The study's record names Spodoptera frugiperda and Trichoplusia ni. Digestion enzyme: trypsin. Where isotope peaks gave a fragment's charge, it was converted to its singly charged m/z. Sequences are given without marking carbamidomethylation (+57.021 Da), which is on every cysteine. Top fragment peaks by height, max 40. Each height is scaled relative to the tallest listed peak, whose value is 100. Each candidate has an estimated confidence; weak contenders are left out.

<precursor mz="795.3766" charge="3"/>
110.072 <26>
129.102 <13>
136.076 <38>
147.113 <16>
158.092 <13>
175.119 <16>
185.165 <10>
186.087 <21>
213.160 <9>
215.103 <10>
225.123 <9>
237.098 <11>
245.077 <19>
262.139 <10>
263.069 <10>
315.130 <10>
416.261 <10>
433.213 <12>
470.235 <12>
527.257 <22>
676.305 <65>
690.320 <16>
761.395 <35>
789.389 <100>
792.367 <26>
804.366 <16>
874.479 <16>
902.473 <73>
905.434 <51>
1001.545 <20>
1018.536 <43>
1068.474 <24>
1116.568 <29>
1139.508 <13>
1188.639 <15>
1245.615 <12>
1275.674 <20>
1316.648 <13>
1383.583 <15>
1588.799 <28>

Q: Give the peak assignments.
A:
110.072  imm(H)
129.102  y1-H2O
136.076  imm(Y)
147.113  y1
185.165  int(LV-CO)
213.160  int(LV)
215.103  int(VD)
245.077  int(DE)
262.139  y2
470.235  y4
527.257  y5
676.305  b5
690.320  y6
761.395  a6
789.389  b6
804.366  y7
874.479  a7
902.473  b7
1001.545  b8
1068.474  y9
1116.568  b9
1139.508  y10
1245.615  b10
1316.648  b11
1383.583  y12

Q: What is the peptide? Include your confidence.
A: RFEENILVDEAYTNYGHADK (0.99)

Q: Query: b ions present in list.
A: b5, b6, b7, b8, b9, b10 and b11.

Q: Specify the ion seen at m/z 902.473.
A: The ion b7 gives the peak at m/z 902.473; it corresponds to the first 7 residues (RFEENIL), charge 1+.